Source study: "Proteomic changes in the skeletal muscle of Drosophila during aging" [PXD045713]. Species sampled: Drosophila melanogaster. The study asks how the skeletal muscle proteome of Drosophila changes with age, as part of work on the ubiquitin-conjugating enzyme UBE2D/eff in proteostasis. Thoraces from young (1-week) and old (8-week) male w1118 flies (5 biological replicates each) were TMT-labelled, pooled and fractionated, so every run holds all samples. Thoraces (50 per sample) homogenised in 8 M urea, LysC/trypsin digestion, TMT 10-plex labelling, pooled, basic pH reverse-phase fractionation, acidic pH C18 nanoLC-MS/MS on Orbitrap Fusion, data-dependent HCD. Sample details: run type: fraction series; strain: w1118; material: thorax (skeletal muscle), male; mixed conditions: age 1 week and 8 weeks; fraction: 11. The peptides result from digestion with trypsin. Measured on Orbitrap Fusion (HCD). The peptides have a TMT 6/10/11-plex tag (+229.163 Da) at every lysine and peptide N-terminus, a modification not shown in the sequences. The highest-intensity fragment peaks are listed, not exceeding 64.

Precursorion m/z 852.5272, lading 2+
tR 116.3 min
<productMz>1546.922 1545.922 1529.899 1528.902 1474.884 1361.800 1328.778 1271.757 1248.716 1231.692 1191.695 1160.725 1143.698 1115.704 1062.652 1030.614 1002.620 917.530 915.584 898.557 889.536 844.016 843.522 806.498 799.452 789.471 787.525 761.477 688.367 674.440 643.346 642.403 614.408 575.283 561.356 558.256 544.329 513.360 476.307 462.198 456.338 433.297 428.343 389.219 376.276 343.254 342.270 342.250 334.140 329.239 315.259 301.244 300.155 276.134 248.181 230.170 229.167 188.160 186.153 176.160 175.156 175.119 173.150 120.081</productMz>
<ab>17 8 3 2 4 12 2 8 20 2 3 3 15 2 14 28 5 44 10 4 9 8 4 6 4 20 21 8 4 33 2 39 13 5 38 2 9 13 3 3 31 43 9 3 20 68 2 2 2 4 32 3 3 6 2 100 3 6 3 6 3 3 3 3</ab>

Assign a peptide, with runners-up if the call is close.
LIGEFQLLQGK, 0.99

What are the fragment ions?
120.081: Imm-F, 230.170: intact tag, 276.134: int. FQ, 300.155: int. IGE, 315.259: a1, 334.140: int. GEF, 343.254: b1, 376.276: y1, 389.219: int. FQL, 428.343: a2, 433.297: y2, 456.338: b2, 462.198: int. GEFQ, 513.360: b3, 544.329: y3-NH3, 561.356: y3, 614.408: a4, 642.403: b4, 674.440: y4, 761.477: a5, 787.525: y5, 789.471: b5, 843.522: parent-H2O^2, 844.016: parent-NH3^2, 889.536: a6, 898.557: y6-NH3, 915.584: y6, 917.530: b6, 1002.620: a7, 1030.614: b7, 1062.652: y7, 1115.704: a8, 1143.698: b8, 1191.695: y8, 1231.692: y9-NH3, 1248.716: y9, 1271.757: b9, 1328.778: b10, 1361.800: y10

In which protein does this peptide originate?
Isovaleryl-CoA dehydrogenase, mitochondrial (Ivd, Q9VSL9), residues 312 to 322.

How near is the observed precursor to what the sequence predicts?
Taking 852.5266 as the calculated m/z, the error equals +0.7 ppm.